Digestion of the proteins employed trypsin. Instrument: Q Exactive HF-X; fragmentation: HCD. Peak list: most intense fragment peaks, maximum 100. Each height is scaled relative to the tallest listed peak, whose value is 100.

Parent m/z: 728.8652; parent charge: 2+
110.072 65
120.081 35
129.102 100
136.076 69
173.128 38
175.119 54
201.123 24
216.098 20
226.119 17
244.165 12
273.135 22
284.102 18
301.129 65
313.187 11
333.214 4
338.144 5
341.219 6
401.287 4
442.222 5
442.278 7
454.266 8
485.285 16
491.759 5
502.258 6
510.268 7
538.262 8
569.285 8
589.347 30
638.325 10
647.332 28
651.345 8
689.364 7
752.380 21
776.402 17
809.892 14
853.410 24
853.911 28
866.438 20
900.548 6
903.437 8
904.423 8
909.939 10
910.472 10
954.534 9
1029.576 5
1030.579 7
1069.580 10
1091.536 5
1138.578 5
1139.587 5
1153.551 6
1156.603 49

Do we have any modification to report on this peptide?
No, there is none to report.

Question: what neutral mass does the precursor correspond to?
(m/z − 1.00728) × 2 = 1455.716 Da.

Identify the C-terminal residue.
It is arginine (R).

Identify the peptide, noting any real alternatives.
  YHSDDYIKFLR | 0.99

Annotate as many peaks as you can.
110.072 → immonium H
120.081 → immonium F
136.076 → immonium Y
175.119 → y1
273.135 → a2
301.129 → b2
638.325 → y10-H2O++
647.332 → y10++
954.534 → y7
1069.580 → y8
1138.578 → y9-H2O
1139.587 → y9-NH3
1156.603 → y9

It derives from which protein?
Histone deacetylase 1 (Hdac1, O09106), residues 67 to 77.

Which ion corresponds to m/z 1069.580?
The signal at m/z 1069.580 corresponds to y8, namely the last 8 residues (DDYIKFLR), charge 1+.